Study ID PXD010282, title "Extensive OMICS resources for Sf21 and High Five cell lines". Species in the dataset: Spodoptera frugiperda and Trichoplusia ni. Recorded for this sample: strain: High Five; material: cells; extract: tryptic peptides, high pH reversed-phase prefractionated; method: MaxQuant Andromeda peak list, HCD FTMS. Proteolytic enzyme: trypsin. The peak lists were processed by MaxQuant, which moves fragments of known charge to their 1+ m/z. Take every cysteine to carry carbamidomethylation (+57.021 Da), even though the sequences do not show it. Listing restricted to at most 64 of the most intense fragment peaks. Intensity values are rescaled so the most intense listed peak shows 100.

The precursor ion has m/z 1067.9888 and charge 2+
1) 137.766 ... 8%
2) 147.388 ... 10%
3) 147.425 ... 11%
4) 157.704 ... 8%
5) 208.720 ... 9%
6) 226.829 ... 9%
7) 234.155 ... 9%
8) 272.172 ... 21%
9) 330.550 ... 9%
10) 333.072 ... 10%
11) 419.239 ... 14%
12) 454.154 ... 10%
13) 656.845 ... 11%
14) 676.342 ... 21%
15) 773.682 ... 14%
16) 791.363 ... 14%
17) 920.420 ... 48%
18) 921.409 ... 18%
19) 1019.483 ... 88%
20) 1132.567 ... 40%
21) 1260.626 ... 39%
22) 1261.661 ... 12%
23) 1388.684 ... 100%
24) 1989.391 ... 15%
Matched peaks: y2 +PR (272.172), y3 +F (419.239), y5 +EQ (676.342), y6 +D (791.363), y7 +E (920.420), y8 +V (1019.483), y9 +L (1132.567), y10 +Q (1260.626), y11 +Q (1388.684)
Leading candidate: ADVSDCVQQLVEDEQFPR
Estimated confidence: near certain
Lower-ranked matches: -
Molecular formula: C89H139N25O34S; Share of listed intensity explained: 70%; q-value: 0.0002; Species: Trichoplusia ni; Precursor neutral mass: 2133.963 Da